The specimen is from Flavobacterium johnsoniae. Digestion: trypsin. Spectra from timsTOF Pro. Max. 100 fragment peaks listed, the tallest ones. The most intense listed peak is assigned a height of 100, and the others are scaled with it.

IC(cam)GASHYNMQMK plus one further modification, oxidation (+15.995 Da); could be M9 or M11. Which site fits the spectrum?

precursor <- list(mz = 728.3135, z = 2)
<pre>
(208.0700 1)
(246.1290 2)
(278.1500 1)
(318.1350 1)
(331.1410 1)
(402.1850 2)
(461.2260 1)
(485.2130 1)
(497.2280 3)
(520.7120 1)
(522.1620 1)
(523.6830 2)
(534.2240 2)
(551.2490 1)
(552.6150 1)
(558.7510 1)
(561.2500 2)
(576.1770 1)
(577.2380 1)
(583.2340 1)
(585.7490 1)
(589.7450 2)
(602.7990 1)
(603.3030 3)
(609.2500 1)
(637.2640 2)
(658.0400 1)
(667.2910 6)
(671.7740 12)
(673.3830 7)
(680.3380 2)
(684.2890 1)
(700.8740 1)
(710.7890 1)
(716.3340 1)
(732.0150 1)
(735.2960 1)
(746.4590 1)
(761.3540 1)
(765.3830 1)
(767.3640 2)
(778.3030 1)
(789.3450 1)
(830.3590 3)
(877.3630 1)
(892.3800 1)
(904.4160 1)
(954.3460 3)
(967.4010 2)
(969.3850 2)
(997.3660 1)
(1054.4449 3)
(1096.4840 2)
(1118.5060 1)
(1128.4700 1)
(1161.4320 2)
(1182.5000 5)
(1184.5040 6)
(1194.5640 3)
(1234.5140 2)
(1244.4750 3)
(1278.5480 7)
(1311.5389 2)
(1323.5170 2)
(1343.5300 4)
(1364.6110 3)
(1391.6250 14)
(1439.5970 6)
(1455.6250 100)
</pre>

Judged by y2 at 278.1500 and b10^2 at 589.7450, the fit is to M9 and not to M11. The peptide is IC(cam)GASHYNM(ox)QMK, with the modification on M9.

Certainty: strong, 95%
Fragment assignments: y2 = 278.1500; y5 = 667.2910; y6 = 830.3590; y7 = 967.4010; y8 = 1054.4449; y10 = 1182.5000; y11^2 = 671.7740; b3 = 331.1410; b4 = 402.1850; b7 = 789.3450; b10^2 = 589.7450; y10-CH4SO = 1118.5060; y10-NH3^2 = 583.2340; b10-NH3 = 1161.4320; a2 = 246.1290; precursor = 1455.6250